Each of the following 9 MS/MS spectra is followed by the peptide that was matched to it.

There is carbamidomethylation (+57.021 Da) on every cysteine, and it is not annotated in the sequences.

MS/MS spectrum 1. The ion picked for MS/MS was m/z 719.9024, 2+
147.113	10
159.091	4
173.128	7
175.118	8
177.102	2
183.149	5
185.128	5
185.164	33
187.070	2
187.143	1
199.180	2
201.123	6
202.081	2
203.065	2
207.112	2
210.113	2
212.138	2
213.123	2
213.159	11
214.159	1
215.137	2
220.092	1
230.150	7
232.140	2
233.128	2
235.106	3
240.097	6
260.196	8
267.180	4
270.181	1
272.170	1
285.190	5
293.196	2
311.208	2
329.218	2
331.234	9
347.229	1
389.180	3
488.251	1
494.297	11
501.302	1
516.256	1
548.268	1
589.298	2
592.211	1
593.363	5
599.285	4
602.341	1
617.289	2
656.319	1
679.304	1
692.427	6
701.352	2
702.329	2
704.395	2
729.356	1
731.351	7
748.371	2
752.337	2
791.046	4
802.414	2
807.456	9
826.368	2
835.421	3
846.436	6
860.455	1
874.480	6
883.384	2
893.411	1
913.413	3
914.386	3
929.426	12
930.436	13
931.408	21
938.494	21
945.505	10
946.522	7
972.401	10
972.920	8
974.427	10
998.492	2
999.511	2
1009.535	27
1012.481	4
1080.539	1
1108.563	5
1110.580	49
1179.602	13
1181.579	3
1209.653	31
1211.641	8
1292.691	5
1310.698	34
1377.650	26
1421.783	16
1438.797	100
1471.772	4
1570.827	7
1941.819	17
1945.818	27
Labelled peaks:
- 147.113: y1
- 260.196: y2
- 331.234: y3
- 494.297: y4
- 593.363: y5
- 692.427: y6
- 807.456: y7
- 938.494: y8
- 1009.535: y9
- 1110.580: y10
- 1209.653: y11
- 1310.698: y12
- 230.150: b2
- 329.218: b3
- 501.302: b5
- 846.436: b8
- 945.505: b9
- 1108.563: b10
- 1179.602: b11
- 1292.691: b12
- 212.138: b2-H2O
- 213.123: b2-NH3
- 311.208: b3-H2O
- 729.356: b7-H2O
- 1438.797: prec
Suggested sequence: KTVTAMDVVYALK (confidence 99%)
Explained intensity: 49%
Taxon: Homo sapiens

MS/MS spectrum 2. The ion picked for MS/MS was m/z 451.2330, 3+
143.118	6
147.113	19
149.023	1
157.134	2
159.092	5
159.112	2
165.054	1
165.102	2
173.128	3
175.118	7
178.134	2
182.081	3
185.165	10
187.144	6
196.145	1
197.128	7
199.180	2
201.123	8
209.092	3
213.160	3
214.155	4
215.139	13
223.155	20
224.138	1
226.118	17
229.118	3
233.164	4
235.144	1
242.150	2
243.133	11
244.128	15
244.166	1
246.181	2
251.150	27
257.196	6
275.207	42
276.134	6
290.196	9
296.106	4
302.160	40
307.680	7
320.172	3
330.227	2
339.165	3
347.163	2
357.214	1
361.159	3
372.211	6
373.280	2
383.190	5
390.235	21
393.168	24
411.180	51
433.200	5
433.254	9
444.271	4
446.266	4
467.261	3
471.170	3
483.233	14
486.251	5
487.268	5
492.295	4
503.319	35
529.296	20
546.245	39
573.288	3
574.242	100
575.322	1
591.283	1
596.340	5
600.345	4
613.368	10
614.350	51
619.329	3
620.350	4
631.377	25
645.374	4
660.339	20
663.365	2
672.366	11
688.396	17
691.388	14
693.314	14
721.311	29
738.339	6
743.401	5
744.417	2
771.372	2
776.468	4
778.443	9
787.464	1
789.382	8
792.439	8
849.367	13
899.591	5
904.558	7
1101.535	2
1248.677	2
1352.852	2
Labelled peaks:
- 147.113: y1
- 275.207: y2
- 390.235: y3
- 503.319: y4
- 631.377: y5
- 778.443: y6
- 1101.535: y8
- 251.150: b2
- 411.180: b3
- 574.242: b4
- 721.311: b5
- 361.159: b5++
- 849.367: b6
- 257.196: y2-H2O
- 613.368: y5-H2O
- 614.350: y5-NH3
- 307.680: y5-NH3++
- 393.168: b3-H2O
- 223.155: a2
- 546.245: a4
- 693.314: a5
- 201.123: internal ID-CO
- 214.155: internal QI-CO
- 229.118: internal ID
- 242.150: internal QI
- 244.128: internal DK
- 276.134: internal FQ
- 357.214: internal IDK
- 471.170: internal CYF
Suggested sequence: HICYFQIDKK (confidence 99%)
Explained intensity: 59%
Taxon: Homo sapiens

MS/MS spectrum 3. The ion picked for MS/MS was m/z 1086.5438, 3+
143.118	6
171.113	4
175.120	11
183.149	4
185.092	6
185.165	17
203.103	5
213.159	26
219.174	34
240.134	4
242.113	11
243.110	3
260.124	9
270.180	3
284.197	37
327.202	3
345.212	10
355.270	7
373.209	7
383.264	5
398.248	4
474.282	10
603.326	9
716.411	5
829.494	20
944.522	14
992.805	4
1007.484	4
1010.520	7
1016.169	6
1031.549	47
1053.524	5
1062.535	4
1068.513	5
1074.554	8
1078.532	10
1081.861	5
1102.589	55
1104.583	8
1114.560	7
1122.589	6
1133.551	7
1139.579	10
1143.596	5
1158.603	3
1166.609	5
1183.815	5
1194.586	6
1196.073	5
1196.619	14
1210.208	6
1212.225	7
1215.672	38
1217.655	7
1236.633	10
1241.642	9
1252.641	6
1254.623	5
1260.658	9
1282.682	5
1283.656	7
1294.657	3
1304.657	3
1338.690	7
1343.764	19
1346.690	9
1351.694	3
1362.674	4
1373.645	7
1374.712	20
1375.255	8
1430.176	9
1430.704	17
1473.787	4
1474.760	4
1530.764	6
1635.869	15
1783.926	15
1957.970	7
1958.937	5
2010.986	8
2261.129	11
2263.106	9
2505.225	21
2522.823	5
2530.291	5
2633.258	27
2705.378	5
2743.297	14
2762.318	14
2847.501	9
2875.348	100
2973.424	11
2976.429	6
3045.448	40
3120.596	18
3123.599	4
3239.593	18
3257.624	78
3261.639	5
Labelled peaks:
- 175.120: y1
- 474.282: y3
- 603.326: y4
- 716.411: y5
- 829.494: y6
- 944.522: y7
- 1031.549: y8
- 1102.589: y9
- 1215.672: y10
- 1343.764: y11
- 1635.869: y13
- 2010.986: y16
- 1062.535: y17++
- 2261.129: y18
- 2633.258: y21
- 2875.348: y23
- 3045.448: y25
- 213.159: b2
- 284.197: b3
- 383.264: b4
- 1078.532: b18++
- 1053.524: y17-H2O++
- 2743.297: y22-H2O
- 185.165: a2
- 355.270: a4
- 3257.624: prec
- 143.118: internal AV-CO
- 171.113: internal AV
- 243.110: internal NQ
Suggested sequence: VLAVNQENEHLMEDYEKLASDLLEWIR (confidence 99%)
Explained intensity: 54%
Taxon: Homo sapiens

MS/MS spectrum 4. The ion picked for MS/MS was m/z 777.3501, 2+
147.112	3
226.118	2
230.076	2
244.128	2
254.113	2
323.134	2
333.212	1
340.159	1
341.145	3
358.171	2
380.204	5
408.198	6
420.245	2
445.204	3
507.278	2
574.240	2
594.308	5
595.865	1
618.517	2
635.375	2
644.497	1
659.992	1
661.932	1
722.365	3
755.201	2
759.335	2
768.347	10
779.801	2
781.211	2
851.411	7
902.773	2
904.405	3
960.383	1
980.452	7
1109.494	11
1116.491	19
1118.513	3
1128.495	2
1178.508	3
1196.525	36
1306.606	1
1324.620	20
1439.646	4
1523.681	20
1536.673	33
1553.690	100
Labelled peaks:
- 147.112: y1
- 333.212: y3
- 420.245: y4
- 507.278: y5
- 594.308: y6
- 722.365: y7
- 851.411: y8
- 980.452: y9
- 1109.494: y10
- 1196.525: y11
- 1324.620: y12
- 1439.646: y13
- 230.076: b2
- 358.171: b3
- 445.204: b4
- 574.240: b5
- 960.383: b8
- 1178.508: y11-H2O
- 1306.606: y12-H2O
- 340.159: b3-H2O
- 341.145: b3-NH3
- 768.347: prec-H2O++
- 1553.690: prec
Suggested sequence: NDKSEEEQSSSSVK (confidence 99%)
Explained intensity: 66%
Taxon: Homo sapiens

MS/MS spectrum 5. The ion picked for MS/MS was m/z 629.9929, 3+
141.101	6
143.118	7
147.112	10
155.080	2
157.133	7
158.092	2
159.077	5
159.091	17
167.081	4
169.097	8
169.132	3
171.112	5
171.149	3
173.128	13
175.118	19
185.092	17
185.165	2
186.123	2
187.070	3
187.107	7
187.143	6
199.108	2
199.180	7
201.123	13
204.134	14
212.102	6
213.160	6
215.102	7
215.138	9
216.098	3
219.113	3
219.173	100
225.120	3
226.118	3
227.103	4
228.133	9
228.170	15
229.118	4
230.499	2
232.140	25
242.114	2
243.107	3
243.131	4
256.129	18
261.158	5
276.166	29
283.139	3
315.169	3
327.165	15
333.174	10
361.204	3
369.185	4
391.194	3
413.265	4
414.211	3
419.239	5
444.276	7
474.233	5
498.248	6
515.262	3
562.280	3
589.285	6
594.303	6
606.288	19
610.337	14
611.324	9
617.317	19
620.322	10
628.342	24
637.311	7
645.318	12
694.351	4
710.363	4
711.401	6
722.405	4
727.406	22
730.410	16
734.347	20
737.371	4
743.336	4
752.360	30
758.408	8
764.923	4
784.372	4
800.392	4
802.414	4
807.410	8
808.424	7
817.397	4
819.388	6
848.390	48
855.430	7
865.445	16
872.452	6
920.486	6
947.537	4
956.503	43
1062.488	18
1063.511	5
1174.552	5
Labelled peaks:
- 147.112: y1
- 204.134: y2
- 333.174: y3
- 606.288: y5
- 734.347: y6
- 848.390: y7
- 474.233: y8++
- 1062.488: y9
- 414.211: b3
- 515.262: b4
- 628.342: b5
- 727.406: b6
- 186.123: y2-H2O
- 187.107: y2-NH3
- 315.169: y3-H2O
- 610.337: b5-H2O
- 159.091: Imm-W
Suggested sequence: QWVTLVVDVNQCLEGK (confidence 99%)
Explained intensity: 25%
Taxon: Homo sapiens

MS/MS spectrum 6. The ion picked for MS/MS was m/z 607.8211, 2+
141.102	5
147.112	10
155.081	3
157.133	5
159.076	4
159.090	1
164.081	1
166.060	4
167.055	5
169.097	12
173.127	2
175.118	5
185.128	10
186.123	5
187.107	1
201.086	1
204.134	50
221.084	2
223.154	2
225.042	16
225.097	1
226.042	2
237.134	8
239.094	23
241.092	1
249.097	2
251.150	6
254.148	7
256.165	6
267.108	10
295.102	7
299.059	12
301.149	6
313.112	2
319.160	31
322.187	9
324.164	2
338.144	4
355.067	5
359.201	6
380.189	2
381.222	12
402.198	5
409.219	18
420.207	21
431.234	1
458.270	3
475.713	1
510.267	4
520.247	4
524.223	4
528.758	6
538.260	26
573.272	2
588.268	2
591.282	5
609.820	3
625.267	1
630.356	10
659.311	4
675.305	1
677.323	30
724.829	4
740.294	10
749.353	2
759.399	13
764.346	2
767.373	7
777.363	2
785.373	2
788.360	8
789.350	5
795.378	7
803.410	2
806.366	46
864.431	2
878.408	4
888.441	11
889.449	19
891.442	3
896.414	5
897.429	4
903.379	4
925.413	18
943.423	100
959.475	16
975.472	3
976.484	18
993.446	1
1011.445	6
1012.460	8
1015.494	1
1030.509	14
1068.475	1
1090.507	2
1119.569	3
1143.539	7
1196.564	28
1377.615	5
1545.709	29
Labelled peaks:
- 175.118: y1
- 359.201: y3
- 458.270: y4
- 630.356: y6
- 759.399: y7
- 888.441: y8
- 959.475: y9
- 1030.509: y10
- 185.128: b2
- 256.165: b3
- 157.133: a2
Suggested sequence: LAAAEETAVSPR (confidence 90%)
Explained intensity: 11%
Taxon: Homo sapiens

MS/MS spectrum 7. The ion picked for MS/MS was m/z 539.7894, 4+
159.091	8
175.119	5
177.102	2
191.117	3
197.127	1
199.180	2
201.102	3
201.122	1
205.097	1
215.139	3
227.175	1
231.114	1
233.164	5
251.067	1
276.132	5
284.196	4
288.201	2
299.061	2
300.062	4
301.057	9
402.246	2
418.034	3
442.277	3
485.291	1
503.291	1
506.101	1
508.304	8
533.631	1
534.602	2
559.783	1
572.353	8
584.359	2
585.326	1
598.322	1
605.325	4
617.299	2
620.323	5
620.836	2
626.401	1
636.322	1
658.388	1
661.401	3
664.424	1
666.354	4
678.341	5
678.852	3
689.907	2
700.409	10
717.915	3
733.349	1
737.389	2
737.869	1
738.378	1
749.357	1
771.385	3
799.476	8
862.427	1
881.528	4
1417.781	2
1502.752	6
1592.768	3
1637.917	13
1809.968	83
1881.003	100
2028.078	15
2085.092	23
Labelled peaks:
- 175.119: y1
- 485.291: y4
- 584.359: y5
- 881.528: y8
- 508.304: y14+++
- 1637.917: y15
- 1809.968: y17
- 1881.003: y18
- 2028.078: y19
- 2085.092: y20
- 276.132: b3
- 717.915: y13-NH3++
- 177.102: internal GF-CO
- 201.122: internal SI
- 205.097: internal GF
Suggested sequence: AGFAGDDAPRAVFPSIVGRPR (confidence 99%)
Explained intensity: 64%

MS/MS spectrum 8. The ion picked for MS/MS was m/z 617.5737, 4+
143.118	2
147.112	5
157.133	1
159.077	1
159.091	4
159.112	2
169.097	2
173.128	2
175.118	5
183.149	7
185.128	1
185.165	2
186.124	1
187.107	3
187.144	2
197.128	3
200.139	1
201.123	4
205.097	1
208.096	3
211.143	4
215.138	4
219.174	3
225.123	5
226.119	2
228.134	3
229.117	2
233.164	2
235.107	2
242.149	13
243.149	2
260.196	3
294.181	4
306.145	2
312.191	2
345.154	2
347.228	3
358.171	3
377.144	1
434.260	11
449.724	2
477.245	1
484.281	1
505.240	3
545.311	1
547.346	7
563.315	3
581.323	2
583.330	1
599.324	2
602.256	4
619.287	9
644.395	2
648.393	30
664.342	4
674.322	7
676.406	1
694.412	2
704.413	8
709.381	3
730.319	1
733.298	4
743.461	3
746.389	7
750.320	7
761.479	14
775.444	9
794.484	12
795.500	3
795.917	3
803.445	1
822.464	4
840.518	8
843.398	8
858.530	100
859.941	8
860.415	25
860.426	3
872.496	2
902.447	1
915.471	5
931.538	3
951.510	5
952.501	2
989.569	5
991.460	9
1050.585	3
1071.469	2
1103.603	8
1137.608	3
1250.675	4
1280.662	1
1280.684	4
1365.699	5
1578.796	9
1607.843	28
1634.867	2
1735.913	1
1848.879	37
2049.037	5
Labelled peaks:
- 175.118: y1
- 545.311: y4
- 644.395: y5
- 743.461: y6
- 872.496: y7
- 1280.684: y11
- 1578.796: y14
- 2049.037: y18
- 159.077: b2
- 306.145: b3
- 902.447: y16-H2O++
- 159.091: Imm-W
Suggested sequence: TGFINLDKPSNPSSHEVVAWIR (confidence 90%)
Explained intensity: 7%
Taxon: Homo sapiens

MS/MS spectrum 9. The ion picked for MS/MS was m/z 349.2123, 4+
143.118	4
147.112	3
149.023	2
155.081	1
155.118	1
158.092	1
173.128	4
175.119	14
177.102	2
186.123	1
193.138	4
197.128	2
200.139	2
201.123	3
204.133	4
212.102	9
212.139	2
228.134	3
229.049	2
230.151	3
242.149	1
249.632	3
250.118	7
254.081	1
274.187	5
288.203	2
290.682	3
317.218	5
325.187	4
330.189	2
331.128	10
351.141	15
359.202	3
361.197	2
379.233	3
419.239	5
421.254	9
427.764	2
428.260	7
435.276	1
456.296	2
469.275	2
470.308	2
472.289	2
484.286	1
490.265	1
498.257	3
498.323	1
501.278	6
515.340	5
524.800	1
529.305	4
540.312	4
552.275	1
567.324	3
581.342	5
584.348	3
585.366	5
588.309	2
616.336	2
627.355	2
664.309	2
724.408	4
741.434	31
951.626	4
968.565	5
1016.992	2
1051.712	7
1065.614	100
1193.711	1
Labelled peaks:
- 175.119: y1
- 515.340: y4
- 741.434: y6
- 427.764: y7++
- 968.565: y8
- 1065.614: y9
- 1193.711: y10
- 201.123: b2
- 540.312: b5
- 158.092: y1-NH3
- 627.355: y5-NH3
- 724.408: y6-NH3
- 524.800: y9-NH3++
- 173.128: a2
- 200.139: internal NI-CO
- 212.102: internal PN
- 212.139: internal TK-H2O
- 228.134: internal NI
- 230.151: internal TK
- 325.187: internal PNI
- 567.324: internal PEAIR
Suggested sequence: VTKPNIPEAIRR (confidence 99%)
Explained intensity: 54%
Taxon: Homo sapiens

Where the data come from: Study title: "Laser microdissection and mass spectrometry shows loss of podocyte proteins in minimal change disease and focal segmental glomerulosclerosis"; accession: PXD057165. Biological source: Homo sapiens. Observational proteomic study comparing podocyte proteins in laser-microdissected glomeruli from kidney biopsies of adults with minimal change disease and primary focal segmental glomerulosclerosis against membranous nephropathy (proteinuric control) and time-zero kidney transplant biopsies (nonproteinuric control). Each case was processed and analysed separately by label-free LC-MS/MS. Protease used: trypsin. Source instrument: Q Exactive.